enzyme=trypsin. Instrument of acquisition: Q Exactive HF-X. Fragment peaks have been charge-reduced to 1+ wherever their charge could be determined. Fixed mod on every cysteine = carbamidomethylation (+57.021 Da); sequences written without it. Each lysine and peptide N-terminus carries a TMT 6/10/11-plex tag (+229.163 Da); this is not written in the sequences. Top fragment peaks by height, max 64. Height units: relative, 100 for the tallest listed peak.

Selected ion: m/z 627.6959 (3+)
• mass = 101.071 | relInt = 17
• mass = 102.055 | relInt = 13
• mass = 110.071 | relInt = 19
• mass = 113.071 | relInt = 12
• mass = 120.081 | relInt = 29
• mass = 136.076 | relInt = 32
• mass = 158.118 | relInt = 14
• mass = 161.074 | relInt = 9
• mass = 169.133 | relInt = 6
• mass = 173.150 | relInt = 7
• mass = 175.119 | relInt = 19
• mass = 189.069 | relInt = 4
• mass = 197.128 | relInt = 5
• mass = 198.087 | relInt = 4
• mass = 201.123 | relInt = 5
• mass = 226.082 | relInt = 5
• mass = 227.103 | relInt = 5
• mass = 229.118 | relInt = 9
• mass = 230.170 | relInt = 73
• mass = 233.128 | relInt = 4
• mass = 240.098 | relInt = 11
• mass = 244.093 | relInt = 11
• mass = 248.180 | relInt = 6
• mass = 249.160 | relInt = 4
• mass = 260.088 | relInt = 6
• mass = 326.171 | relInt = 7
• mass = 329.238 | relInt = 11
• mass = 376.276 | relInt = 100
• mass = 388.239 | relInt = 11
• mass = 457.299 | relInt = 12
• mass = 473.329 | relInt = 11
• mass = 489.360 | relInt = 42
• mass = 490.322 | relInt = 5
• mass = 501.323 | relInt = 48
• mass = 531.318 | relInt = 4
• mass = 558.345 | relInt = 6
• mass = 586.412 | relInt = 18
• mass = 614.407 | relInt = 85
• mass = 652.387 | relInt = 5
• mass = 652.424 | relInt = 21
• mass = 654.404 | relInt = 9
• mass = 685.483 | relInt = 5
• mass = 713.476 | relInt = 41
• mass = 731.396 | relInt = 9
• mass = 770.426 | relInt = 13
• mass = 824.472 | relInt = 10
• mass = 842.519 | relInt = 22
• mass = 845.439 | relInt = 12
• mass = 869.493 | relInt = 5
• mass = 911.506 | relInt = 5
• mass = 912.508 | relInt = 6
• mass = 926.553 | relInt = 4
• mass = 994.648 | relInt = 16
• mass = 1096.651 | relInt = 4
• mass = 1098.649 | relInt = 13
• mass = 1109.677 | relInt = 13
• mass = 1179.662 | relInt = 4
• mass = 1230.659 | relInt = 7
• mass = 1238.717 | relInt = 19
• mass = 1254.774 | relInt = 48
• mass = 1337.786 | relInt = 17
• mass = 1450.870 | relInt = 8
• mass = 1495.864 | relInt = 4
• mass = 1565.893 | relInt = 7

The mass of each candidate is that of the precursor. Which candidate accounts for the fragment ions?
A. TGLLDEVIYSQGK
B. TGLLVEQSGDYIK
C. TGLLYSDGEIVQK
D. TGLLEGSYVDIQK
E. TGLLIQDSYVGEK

Option B, TGLLVEQSGDYIK. Matched b and y ions per candidate: 4 for A, 10 for B, 4 for C, 4 for D and 6 for E.

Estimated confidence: very high, 99%
Annotated peaks:
376.28  y1
489.36  y2
652.42  y3
824.47  y5
911.51  y6
388.24  b2
501.32  b3
614.41  b4
713.48  b5
842.52  b6
473.33  a3
586.41  a4
685.48  a5
201.12  int(VE-CO)
229.12  int(VE)
260.09  int(SGD)
101.07  immonium Q
102.06  immonium E
136.08  immonium Y
230.17  cleaved tag